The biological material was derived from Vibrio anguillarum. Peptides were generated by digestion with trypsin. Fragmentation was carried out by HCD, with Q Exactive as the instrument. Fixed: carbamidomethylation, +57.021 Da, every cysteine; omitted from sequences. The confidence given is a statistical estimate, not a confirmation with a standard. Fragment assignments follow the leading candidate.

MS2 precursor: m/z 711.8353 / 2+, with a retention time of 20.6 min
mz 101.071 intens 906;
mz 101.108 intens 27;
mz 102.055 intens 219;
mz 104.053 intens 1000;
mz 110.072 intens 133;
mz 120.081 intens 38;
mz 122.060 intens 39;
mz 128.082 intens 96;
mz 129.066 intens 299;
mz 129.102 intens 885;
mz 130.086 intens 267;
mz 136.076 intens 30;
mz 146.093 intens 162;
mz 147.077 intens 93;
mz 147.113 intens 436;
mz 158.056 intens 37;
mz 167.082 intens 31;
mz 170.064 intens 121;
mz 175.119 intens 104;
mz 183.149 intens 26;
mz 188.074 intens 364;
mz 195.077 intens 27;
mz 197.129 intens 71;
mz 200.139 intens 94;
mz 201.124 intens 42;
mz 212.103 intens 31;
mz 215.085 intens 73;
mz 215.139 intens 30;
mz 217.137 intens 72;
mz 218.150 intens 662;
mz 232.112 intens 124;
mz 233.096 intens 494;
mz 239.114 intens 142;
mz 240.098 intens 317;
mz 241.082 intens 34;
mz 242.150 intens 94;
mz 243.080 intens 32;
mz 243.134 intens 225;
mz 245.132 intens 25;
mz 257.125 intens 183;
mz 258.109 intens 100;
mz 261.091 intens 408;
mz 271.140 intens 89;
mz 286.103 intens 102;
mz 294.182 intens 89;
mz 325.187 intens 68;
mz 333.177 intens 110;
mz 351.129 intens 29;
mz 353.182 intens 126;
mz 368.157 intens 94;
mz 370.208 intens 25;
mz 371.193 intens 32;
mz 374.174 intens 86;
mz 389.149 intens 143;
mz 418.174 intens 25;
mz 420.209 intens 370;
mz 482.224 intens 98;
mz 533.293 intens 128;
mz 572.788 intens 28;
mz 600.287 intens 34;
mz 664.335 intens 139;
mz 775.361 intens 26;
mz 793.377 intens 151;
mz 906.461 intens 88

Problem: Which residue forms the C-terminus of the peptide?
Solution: Residue: lysine (K).

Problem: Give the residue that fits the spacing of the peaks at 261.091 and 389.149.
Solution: The spacing of 128.058 matches glutamine (Q), whose residue mass is 128.059.

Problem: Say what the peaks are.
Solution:
101.071: Q immonium
101.108: K immonium
102.055: E immonium
104.053: M immonium
129.102: y(1)-H2O+
130.086: y(1)-NH3+
147.113: y(1)+
200.139: y(2)-H2O+
201.124: y(2)-NH3+
215.139: int. LE-CO
217.137: int. MI-CO
218.150: y(2)+
233.096: a(2)+
240.098: int. EQ-H2O
242.150: int. QL
243.080: b(2)-H2O+
243.134: int. LE
245.132: int. MI
257.125: int. QQ
258.109: int. EQ
261.091: b(2)+
333.177: y(3)+
353.182: int. QLE-H2O
370.208: int. QQL
371.193: int. QLE
374.174: int. LEM
389.149: b(3)+
420.209: y(4)+
533.293: y(5)+
572.788: y(10)-H2O++
664.335: y(6)+
775.361: y(7)-H2O+
793.377: y(7)+
906.461: y(8)+

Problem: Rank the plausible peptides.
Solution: MEQQLEMISDAK 99%

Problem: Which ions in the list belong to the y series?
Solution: y1, y2, y3, y4, y5, y6, y7 and y8.